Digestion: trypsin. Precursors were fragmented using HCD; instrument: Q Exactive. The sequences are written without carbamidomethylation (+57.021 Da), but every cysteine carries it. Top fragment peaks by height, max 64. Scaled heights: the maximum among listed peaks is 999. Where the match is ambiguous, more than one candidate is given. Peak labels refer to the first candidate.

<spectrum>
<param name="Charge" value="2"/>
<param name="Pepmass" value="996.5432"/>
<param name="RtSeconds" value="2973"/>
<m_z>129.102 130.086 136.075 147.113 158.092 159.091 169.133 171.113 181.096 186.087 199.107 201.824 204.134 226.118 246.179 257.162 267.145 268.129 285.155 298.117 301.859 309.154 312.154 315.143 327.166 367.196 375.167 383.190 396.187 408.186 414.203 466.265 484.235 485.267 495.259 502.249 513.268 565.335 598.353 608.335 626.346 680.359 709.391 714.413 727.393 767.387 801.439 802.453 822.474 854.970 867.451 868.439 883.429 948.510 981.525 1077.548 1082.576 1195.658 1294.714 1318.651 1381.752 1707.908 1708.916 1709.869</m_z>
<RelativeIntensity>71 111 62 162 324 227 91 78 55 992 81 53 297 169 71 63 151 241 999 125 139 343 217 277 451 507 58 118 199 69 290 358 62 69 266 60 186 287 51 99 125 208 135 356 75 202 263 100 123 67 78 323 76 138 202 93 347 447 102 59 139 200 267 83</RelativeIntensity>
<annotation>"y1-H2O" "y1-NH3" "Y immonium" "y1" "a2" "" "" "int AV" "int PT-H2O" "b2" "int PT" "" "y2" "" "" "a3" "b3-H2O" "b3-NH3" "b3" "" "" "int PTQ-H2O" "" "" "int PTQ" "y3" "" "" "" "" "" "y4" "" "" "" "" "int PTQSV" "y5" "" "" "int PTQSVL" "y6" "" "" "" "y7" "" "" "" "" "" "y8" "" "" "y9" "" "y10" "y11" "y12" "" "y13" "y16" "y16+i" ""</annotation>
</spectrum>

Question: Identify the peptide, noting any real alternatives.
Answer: NAVPTQSVLTITSN(+0.98)VVYGK
Posterior probability: 99%
Also possible: n/a

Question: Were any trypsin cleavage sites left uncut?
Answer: No.